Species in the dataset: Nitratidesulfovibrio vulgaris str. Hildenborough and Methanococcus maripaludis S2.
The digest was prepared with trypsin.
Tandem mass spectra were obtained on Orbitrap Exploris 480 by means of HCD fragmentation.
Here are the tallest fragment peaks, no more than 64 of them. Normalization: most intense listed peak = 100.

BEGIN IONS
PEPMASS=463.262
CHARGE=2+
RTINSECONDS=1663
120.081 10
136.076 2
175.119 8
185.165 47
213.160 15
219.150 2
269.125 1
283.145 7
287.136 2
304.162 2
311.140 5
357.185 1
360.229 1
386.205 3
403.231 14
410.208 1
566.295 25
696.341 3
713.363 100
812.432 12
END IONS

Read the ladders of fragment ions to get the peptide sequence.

A neutral mass of 924.509 Da follows from the precursor at m/z 463.262 with charge 2+.

Take water plus a proton (19.018) as the start and read the y series from the C-terminus:
y1 175.119: +156.101 = R
y2 304.162: +129.043 = E
y3 403.231: +99.069 = V
y4 566.295: +163.064 = Y
y5 713.363: +147.068 = F
y6 812.432: +99.069 = V
From: last y ion; to: whole peptide (MH+); difference: 113.08 = L/I

b ladder from the N-terminus, baseline proton = 1.007:
b2 213.160: +212.153 = maybe L/I + V; order not shown
b3 360.229: +147.069 = F

The peptide in the match is LVFYVER, at 924.507 Da by calculation. The ladders do not distinguish L from I.

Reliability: 99%
Assigned peaks: 120.081 (Imm-F) | 136.076 (Imm-Y) | 175.119 (y1) | 185.165 (a2) | 213.160 (b2) | 283.145 (internal FY-CO) | 287.136 (y2-NH3) | 304.162 (y2) | 311.140 (internal FY) | 357.185 (y5++) | 360.229 (b3) | 386.205 (y3-NH3) | 403.231 (y3) | 410.208 (internal VFY) | 566.295 (y4) | 696.341 (y5-NH3) | 713.363 (y5) | 812.432 (y6)